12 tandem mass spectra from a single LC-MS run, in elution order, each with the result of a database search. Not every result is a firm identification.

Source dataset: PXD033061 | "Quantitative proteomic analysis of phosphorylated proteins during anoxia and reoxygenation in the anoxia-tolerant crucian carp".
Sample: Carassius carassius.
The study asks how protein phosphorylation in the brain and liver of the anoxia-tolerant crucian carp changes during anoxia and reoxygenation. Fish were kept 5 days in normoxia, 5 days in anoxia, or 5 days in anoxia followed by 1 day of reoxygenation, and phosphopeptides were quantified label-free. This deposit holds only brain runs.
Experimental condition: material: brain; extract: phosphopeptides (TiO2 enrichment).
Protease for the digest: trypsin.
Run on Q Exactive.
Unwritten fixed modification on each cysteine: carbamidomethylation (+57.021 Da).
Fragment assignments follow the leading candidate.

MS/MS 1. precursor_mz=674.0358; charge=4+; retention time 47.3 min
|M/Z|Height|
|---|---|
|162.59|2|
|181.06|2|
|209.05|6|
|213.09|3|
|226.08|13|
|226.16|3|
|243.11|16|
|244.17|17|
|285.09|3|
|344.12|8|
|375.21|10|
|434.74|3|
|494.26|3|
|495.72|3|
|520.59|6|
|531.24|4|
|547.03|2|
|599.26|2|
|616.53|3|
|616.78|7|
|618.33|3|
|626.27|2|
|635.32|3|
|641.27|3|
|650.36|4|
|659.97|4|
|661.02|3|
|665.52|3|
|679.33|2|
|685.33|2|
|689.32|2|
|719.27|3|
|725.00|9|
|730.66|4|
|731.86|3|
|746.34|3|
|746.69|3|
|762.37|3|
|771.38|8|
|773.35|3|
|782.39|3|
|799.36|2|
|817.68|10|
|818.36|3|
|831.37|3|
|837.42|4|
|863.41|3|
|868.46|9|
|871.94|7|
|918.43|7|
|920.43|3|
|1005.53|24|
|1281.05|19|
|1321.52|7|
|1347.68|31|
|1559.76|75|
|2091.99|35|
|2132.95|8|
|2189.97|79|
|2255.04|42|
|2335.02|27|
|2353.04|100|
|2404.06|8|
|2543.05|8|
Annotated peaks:
244.17	y2
375.21	y3
618.33	y5
868.46	y7
434.74	y7++
1005.53	y8
1347.68	y11
731.86	y12++
1559.76	y13
520.59	y13+++
920.43	y15++
817.68	y20+++
243.11	b2
226.16	y2-H2O
494.26	y8-H2O++
771.38	y13-H2O++
2132.95	y18-H3PO4
2189.97	y19-H3PO4
2353.04	y20-H3PO4
1281.05	y21-H2O++
226.08	b2-NH3
213.09	internal-PD
Proposed sequence: NQYGS[+79.9663]SHS[+79.9663]LPDVQDHHIKDMPK 0.45; else NQYGSS[+79.9663]HS[+79.9663]LPDVQDHHIKDMPK 0.30; else NQY[+79.9663]GSSHS[+79.9663]LPDVQDHHIKDMPK 0.10; else NQYGS[+79.9663]S[+79.9663]HSLPDVQDHHIKDMPK 0.10
Observed mass: 2692.114 Da

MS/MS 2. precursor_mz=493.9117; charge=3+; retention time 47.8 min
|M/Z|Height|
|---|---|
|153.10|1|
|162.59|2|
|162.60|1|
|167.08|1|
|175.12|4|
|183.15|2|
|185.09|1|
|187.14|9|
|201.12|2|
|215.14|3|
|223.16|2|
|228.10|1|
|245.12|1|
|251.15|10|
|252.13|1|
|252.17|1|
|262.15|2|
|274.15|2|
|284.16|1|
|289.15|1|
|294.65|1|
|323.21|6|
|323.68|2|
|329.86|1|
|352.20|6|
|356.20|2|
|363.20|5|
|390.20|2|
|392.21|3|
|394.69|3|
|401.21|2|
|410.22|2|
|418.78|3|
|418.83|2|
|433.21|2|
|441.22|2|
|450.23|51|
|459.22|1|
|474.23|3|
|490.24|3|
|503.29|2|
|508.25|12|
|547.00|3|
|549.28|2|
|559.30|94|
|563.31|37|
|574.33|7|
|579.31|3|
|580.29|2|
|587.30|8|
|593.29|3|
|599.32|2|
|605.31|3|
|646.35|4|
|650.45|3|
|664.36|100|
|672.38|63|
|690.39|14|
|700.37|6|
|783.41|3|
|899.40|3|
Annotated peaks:
175.12	y1
262.15	y2
363.20	y3
450.23	y4
563.31	y5
664.36	y6
251.15	b2
352.20	b3
245.12	y2-NH3
433.21	y4-NH3
646.35	y6-H2O
323.68	y6-H2O++
508.25	b5-H3PO4
605.31	b6-H3PO4
899.40	b8-H2O
410.22	b8-H3PO4++
223.16	a2
187.14	internal-LT-CO
201.12	internal-LS
215.14	internal-LT
Proposed sequence: HLTSS[+79.9663]PITLSTSR 0.65; else HLTS[+79.9663]SPITLSTSR 0.35
Observed mass: 1478.713 Da

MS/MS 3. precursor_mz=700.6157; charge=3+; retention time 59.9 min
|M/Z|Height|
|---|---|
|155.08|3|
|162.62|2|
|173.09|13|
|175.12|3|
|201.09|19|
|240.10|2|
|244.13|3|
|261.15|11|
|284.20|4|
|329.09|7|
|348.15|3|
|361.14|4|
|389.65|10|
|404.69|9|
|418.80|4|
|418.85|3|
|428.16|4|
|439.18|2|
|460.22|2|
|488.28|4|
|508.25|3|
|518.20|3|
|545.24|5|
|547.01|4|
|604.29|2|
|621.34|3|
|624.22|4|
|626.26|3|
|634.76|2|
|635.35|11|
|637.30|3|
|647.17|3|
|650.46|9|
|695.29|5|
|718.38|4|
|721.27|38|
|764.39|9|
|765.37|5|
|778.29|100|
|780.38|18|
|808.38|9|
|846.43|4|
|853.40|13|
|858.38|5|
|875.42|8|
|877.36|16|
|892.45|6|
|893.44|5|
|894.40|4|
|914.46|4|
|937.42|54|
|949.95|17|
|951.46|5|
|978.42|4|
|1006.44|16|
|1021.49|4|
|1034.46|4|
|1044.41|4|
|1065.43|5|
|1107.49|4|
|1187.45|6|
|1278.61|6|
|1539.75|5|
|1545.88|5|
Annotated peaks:
175.12	y1
624.22	y4
721.27	y5
361.14	y5++
778.29	y6
389.65	y6++
877.36	y7
439.18	y7++
978.42	y8
1065.43	y9
858.38	y14++
626.26	b5
518.20	b8++
695.29	b6-H3PO4
348.15	b6-H3PO4++
808.38	b7-H3PO4
404.69	b7-H3PO4++
937.42	b8-H3PO4
155.08	internal-GP
Proposed sequence: HCSQLS[+79.9663]LESTVGPCCER 0.95
Modifications: phosphorylation on S6; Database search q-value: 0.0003; Observed mass: 2098.825 Da
Apparently also in the isolation window: AELEQHLEQEQEFQVNK, 3+, precursor 700.34. Ions: b2 201.09, y2 261.15, y4 488.28, y5 635.35, y6 764.39, y7 892.45, y8 1021.49

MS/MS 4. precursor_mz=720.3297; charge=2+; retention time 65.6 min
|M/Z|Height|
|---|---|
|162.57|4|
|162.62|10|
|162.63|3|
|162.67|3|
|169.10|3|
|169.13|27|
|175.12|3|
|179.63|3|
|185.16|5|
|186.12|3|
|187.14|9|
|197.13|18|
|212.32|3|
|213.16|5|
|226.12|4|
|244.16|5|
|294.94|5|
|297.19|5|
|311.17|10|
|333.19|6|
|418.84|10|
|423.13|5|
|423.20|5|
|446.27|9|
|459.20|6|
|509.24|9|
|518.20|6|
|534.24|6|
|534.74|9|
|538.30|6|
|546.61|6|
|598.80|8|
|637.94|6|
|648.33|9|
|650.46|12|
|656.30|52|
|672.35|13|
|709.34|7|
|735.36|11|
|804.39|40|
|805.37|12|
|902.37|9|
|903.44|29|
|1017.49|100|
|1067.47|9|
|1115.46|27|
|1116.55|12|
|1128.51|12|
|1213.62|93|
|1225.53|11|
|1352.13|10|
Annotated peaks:
175.12	y1
333.19	y3
446.27	y4
648.33	y6
735.36	y7
902.37	y8
1115.46	y10
656.30	y12++
226.12	b3
538.30	b6
804.39	y8-H3PO4
903.44	y9-H3PO4
1017.49	y10-H3PO4
509.24	y10-H3PO4++
1116.55	y11-H3PO4
1213.62	y12-H3PO4
169.13	internal-PV-CO
197.13	internal-PV
311.17	internal-PVN
Proposed sequence: GAPVNVS[+79.9663]SSDLTGR 0.95
Modifications: phosphorylation on S7; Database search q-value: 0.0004; Observed mass: 1438.645 Da

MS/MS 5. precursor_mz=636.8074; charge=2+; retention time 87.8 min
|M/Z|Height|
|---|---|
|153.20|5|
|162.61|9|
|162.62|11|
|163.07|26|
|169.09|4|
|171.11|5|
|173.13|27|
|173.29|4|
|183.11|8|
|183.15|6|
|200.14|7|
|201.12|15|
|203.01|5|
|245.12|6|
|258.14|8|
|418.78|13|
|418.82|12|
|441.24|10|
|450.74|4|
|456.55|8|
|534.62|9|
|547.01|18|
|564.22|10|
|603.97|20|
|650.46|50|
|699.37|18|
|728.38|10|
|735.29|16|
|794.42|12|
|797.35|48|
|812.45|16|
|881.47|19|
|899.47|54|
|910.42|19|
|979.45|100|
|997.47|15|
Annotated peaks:
163.07	y2
200.14	b2
797.35	b7
910.42	b8
997.47	b9
258.14	y3-H2O
183.11	b2-NH3
699.37	b7-H3PO4
812.45	b8-H3PO4
899.47	b9-H3PO4
979.45	b9-H2O
171.11	internal-IG
173.13	internal-LS-CO
201.12	internal-LS
Proposed sequence: AKDS[+79.9663]TTILSIGS 0.50; else AKDST[+79.9663]TILSIGS 0.30; else AKDSTT[+79.9663]ILSIGS 0.10
Observed mass: 1271.600 Da

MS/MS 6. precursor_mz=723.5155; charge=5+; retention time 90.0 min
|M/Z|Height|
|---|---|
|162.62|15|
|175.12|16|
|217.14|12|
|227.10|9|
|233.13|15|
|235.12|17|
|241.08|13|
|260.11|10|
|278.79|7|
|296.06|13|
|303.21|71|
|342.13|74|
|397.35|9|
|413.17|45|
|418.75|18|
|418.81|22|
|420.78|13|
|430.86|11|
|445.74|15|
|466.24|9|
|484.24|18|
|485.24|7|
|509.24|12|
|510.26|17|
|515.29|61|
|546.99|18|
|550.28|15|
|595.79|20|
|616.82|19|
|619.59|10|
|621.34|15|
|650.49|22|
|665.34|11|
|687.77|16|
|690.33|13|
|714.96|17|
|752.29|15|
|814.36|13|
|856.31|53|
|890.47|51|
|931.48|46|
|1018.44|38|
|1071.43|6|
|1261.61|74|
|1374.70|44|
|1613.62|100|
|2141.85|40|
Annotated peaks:
175.12	y1
303.21	y2
515.29	y4
509.24	y8++
550.28	b5
931.48	b9
466.24	b9++
595.79	b11++
1261.61	b12
1374.70	b13
856.31	y14-NH3++
2141.85	y19-H3PO4
1071.43	y19-H3PO4++
217.14	a2
227.10	internal-PE
235.12	internal-PH
260.11	internal-QM
342.13	internal-PED
413.17	internal-PEDA
Proposed sequence: MLPHAPGVQMQAIPEDAVQEDS[+79.9663]GDEEEDPDKR 0.90
Modifications: phosphorylation on S22; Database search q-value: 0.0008; Observed mass: 3612.541 Da

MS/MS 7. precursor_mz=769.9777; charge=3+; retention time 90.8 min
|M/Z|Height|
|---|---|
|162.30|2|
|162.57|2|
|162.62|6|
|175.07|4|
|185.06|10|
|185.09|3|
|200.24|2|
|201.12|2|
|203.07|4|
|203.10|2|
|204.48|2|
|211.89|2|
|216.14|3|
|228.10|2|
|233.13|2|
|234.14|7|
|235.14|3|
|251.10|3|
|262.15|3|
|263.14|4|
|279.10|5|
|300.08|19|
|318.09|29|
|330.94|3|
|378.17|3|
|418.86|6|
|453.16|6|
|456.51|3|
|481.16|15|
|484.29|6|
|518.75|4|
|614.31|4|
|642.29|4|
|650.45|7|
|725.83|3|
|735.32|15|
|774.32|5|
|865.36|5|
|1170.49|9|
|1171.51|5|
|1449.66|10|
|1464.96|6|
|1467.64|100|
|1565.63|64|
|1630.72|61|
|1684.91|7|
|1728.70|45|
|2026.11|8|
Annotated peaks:
234.14	y2
484.29	y4
1565.63	y13
1728.70	y14
203.07	b2
318.09	b3
481.16	b4
216.14	y2-H2O
1170.49	y10-H3PO4
642.29	y11-H3PO4++
774.32	y13-H2O++
1630.72	y14-H3PO4
185.06	b2-H2O
300.08	b3-H2O
175.07	a2
453.16	a4
185.09	internal-PS
201.12	internal-SL
235.14	internal-YV-CO
251.10	internal-DY-CO
263.14	internal-YV
279.10	internal-DY
378.17	internal-DYV
Proposed sequence: DSDYVYPSLES[+79.9663]DEEDHISK 0.90; else DSDYVYPS[+79.9663]LESDEEDHISK 0.05
Modifications: phosphorylation on S11; Observed mass: 2306.911 Da

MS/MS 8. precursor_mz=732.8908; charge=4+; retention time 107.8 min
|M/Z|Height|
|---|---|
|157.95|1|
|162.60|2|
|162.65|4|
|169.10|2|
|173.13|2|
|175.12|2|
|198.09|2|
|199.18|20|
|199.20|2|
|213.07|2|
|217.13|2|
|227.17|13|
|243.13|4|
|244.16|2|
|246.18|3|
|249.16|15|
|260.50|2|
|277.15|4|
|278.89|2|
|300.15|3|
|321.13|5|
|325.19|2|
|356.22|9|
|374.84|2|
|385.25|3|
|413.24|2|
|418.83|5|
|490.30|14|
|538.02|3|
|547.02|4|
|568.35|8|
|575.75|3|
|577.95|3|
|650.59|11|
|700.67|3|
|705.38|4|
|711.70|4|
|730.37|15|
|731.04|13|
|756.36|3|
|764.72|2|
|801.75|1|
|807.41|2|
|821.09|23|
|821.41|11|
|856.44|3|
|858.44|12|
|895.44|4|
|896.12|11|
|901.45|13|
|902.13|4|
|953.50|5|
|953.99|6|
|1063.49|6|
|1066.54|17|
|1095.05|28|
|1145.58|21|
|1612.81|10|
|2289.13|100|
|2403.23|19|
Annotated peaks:
175.12	y1
1612.81	y14
856.44	y15++
953.50	y17++
1066.54	y19++
1095.05	y20++
730.37	y20+++
1145.58	y21++
2403.23	y22
801.75	y22+++
858.44	y24+++
901.45	y25+++
227.17	b2
356.22	b3
199.18	a2
300.15	internal-ELG
413.24	internal-LELG
Proposed sequence: ILELGITGPEGHVLSRPEELEAEAVNR 0.90
Modifications: none; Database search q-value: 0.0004; Observed mass: 2927.534 Da

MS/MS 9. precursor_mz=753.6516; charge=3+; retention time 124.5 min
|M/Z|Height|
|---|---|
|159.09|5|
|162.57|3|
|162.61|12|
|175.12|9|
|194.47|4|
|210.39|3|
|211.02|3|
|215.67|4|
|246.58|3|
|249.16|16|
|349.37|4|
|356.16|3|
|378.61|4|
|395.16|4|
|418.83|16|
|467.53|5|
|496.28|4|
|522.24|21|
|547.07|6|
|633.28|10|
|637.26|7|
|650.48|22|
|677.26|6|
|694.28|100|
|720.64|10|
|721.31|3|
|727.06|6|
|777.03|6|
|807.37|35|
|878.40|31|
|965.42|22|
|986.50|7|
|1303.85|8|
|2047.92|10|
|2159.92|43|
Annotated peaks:
175.12	y1
522.24	y4
637.26	y5
694.28	y6
807.37	y7
878.40	y8
965.42	y9
677.26	y6-NH3
249.16	a2
Proposed sequence: YLLS[+79.9663]RS[+79.9663]IDGESALGDTMDR 0.65; else Y[+79.9663]LLSRS[+79.9663]IDGESALGDTMDR 0.10; else Y[+79.9663]LLS[+79.9663]RSIDGESALGDTMDR 0.10
Observed mass: 2257.933 Da

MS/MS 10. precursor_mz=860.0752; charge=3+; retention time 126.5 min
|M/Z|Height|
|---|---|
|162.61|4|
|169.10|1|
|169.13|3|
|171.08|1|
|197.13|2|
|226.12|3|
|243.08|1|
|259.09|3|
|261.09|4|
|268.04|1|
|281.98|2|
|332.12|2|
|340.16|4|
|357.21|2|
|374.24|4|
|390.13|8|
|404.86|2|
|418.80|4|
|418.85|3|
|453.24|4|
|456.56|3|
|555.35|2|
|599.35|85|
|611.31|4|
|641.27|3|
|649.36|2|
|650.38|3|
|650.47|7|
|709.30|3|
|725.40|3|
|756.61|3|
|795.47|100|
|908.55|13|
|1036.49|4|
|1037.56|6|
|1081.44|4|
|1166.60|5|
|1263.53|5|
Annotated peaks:
374.24	y3
599.35	y5
795.47	y7
908.55	y8
709.30	b6
1081.44	b10
641.27	b12++
357.21	y3-NH3
611.31	b6-H3PO4
1263.53	b12-H2O
169.13	internal-PV-CO
197.13	internal-PV
226.12	internal-PQ
243.08	internal-EM-H2O
259.09	internal-EE
261.09	internal-EM
332.12	internal-AEM
340.16	internal-PQN
390.13	internal-EME
453.24	internal-PQNI
Proposed sequence: EGNKS[+79.9663]LDSGIAEMEELPVPQNIK 0.60; else EGNKSLDS[+79.9663]GIAEMEELPVPQNIK 0.30
Observed mass: 2577.204 Da

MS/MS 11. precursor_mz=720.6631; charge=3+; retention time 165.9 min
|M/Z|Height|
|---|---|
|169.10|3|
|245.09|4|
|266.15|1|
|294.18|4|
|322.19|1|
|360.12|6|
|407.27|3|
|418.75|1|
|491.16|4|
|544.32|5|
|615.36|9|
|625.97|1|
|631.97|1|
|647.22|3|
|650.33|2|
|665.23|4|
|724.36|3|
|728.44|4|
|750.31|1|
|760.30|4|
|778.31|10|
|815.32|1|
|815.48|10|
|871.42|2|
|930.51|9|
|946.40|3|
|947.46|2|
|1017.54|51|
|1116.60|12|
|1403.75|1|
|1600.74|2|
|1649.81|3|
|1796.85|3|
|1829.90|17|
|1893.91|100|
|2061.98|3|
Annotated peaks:
294.18	y2
407.27	y3
544.32	y4
1796.85	y16
1893.91	y17
947.46	y17++
631.97	y17+++
169.10	b2-H3PO4
266.15	b3-H3PO4
Proposed sequence: S[+79.9663]VPMDMSSLVSDSLSHLFK 0.90
Modifications: phosphorylation on S1; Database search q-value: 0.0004; Observed mass: 2158.967 Da

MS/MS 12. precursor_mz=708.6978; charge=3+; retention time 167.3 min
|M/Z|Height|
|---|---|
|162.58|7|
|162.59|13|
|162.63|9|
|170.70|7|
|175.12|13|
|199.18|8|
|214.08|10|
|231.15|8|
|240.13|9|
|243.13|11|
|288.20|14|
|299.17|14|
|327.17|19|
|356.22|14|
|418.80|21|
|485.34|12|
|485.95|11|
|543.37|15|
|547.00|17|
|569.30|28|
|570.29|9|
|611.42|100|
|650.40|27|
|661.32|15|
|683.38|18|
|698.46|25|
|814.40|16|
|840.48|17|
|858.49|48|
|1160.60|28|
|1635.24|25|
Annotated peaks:
175.12	y1
288.20	y2
611.42	y5
698.46	y6
858.49	y7
1160.60	y11
840.48	y7-H2O
214.08	b3-H3PO4
327.17	b4-H3PO4
569.30	b6-H3PO4
243.13	internal-LE
299.17	internal-IAGG
356.22	internal-ILE
Proposed sequence: SGS[+79.9663]ILELIAGGSTCSPLLLR 0.60; else S[+79.9663]GSILELIAGGSTCSPLLLR 0.30
Observed mass: 2123.072 Da